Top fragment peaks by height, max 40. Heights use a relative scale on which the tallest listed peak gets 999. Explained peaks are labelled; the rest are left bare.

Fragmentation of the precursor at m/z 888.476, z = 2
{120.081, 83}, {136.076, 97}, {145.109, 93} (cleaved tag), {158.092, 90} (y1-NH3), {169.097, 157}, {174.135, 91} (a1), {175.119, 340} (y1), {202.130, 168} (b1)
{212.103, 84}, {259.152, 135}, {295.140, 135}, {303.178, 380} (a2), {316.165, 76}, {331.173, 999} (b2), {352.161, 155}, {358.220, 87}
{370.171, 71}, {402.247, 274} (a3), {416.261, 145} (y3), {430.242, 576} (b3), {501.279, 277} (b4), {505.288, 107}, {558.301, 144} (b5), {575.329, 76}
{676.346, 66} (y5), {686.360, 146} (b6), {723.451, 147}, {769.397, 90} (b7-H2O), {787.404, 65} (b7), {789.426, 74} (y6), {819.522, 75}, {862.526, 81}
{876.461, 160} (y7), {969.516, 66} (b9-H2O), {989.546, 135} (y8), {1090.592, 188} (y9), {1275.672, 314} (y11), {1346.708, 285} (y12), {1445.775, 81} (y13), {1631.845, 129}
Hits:
1. (itraq4)-GEVAGQTLSLMEQLR: 0.99
Modifications: an iTRAQ 4-plex tag on the N-terminus
Calculated mass: 1774.9369 Da
Cleavages seen: 12 of 14
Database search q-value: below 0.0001
Protein match: Glutamine--tRNA ligase (Qars1, Q8BML9)
Location: 211-225
Stretches of unproven order: M11-E12, Q13-L14

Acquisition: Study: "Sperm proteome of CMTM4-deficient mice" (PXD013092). Sample origin: Mus musculus. Conditions of this sample: material: sperm; itraq mix: Cmtm4 knockout and wild type. Digestion: trypsin. The peptides were measured on Q Exactive.